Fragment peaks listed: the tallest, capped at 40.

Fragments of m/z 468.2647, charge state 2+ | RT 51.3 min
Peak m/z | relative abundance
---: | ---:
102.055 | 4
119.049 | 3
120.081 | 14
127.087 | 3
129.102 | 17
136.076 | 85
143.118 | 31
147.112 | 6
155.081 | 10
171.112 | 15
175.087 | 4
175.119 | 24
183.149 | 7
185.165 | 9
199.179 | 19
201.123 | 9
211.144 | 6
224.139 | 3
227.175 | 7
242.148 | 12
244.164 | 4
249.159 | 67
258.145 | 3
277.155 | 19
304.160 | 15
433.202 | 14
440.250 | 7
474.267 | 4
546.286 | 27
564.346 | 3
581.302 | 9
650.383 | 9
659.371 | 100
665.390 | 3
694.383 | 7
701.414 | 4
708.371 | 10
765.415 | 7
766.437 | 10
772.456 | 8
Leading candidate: YILIEER 0.99
Modifications: none
Elemental formula: C43H70N10O13
Precursor mass error: +2.6 ppm
Intensity explained: 63%
Bond coverage: 6 of 6
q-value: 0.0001
Protein's organism: Vibrio cholerae
Residues the ladder does not order: none
Annotation: y5 (659.371) | Imm-Y (136.076) | a2 (249.159) | y4 (546.286) | y1 (175.119) | IL-CO internal (199.179) | b2 (277.155) | y2 (304.160) | y3 (433.202) | y6 (772.456) | IL internal (227.175) | Imm-E (102.055)

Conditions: The biological source of the sample is Vibrio cholerae O1 biovar El Tor str. N16961. Proteolysis: trypsin. MS/MS on Q Exactive Plus, fragmentation by HCD.